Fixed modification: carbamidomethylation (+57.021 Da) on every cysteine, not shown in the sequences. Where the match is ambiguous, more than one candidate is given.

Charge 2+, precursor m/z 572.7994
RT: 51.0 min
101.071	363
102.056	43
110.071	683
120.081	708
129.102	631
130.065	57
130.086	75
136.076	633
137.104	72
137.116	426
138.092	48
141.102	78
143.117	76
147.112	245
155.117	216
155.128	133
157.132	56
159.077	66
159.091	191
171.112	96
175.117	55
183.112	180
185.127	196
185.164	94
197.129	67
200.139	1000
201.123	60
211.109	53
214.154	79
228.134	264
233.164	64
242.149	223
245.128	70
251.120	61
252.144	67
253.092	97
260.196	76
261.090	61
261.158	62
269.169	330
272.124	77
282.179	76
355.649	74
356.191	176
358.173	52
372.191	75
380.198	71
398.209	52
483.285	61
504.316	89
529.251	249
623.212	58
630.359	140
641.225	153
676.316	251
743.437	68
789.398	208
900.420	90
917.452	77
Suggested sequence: NLQLFMENK[+8.0142] (very high)
Mods: a heavy SILAC label on K9 | Theoretical neutral mass: 1143.5838 Da | Matched intensity: 45% | Cleavages seen: 7 of 8 | Neutral mass: 1143.584 Da
Assigned peaks: 200.139 (a2); 120.081 (imm F); 137.116 (y1-H2O); 101.071 (imm Q); 269.169 (y2); 228.134 (b2); 676.316 (y5); 529.251 (y4); 789.398 (y6); 356.191 (b3); 155.128 (y1); 900.420 (y7-NH3); 917.452 (y7); 380.198 (y3-H2O); 252.144 (y2-NH3); 211.109 (b2-NH3); 398.209 (y3); 102.056 (imm E)

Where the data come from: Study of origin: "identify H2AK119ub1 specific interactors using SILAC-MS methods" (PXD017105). Material from Homo sapiens was analysed. Sample details: strain: HEK293T; material: nuclear extract pull-down; extract: mononucleosome pull-down, in-gel digest; bait: H2AK119ub1 mononucleosome and unmodified H2A mononucleosome mixed. The protein sample was treated with trypsin for digestion. These are HCD spectra acquired on Q Exactive.